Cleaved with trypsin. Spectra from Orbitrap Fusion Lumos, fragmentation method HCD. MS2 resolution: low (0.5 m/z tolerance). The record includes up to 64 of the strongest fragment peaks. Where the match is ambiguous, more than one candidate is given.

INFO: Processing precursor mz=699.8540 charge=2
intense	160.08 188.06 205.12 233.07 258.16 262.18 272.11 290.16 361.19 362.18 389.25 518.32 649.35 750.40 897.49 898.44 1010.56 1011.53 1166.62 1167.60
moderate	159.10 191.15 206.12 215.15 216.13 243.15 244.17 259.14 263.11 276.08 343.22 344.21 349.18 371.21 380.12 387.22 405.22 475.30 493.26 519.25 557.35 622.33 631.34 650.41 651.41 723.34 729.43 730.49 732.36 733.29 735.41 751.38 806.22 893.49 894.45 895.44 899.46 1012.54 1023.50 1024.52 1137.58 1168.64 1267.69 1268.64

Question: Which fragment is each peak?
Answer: [(276.08, "y2"), (405.22, "y3"), (518.32, "y4"), (750.40, "y6"), (897.49, "y7"), (1010.56, "y8"), (1166.62, "y10"), (1267.69, "y11"), (233.07, "b2"), (290.16, "b3"), (389.25, "b4"), (258.16, "y2-H2O"), (387.22, "y3-H2O"), (215.15, "b2-H2O"), (272.11, "b3-H2O"), (371.21, "b4-H2O"), (205.12, "a2"), (262.18, "a3"), (361.19, "a4"), (631.34, "b6-H2O or y5-H2O"), (649.35, "y5 or b6"), (732.36, "b7-H2O or y6-H2O"), (519.25, "y4 isotope"), (751.38, "y6 isotope"), (898.44, "y7 isotope"), (1011.53, "y8 isotope"), (1167.60, "y10 isotope"), (1268.64, "y11 isotope")]

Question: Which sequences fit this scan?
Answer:
* MTGVIFTMLEEK	0.99

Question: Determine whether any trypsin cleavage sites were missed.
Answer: No missed cleavages.

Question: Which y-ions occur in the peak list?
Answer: y2, y3, y4, y6, y7, y8, y10 and y11.

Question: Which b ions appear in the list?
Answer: b2, b3 and b4.

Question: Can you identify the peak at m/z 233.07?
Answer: Peak m/z 233.07 -> b2: the first 2 residues (MT), charge 1+.